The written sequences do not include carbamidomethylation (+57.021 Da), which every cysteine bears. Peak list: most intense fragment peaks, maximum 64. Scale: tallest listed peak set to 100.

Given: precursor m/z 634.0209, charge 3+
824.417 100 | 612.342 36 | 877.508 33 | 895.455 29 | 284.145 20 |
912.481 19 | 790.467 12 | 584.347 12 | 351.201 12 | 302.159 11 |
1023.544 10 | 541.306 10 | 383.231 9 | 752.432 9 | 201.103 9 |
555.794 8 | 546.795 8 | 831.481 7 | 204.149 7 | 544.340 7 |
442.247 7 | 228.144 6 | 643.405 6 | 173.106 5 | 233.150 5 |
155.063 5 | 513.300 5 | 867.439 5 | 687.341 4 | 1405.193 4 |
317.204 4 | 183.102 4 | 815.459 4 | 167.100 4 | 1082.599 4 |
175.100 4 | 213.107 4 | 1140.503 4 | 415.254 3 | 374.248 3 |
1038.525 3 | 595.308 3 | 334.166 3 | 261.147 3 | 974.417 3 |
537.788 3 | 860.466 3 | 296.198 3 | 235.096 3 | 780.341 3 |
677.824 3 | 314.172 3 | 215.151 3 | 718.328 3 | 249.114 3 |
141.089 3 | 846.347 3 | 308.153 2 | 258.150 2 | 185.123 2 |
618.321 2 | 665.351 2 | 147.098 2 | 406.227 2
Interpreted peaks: 213.107 [b4-NH3²⁺] | 541.306 [b5] | 544.340 [y5] | 546.795 [b11-H2O²⁺] | 555.794 [b11²⁺] | 584.347 [a6] | 595.308 [b6-NH3] | 612.342 [b6] | 643.405 [y6] | 790.467 [y7] | 824.417 [b8] | 877.508 [y8] | 895.455 [b9] | 1023.544 [b10]
Match: VRGEVAPDAKSFVLNLGK
Confidence: firm
Modifications: none | Chemical formula: C85H142N24O25 | Explained intensity: 53% | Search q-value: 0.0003 | From protein: Galectin-1 (LGALS1, P09382) | Neutral mass: 1899.041 Da | Residues the ladder does not order: V1-V5, P7-D8, L14-K18

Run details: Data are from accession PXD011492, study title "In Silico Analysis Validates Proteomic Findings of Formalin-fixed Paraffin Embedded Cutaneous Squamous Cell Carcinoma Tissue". The material is from Homo sapiens. Digestion was done with trypsin. Instrument of acquisition: LTQ Orbitrap.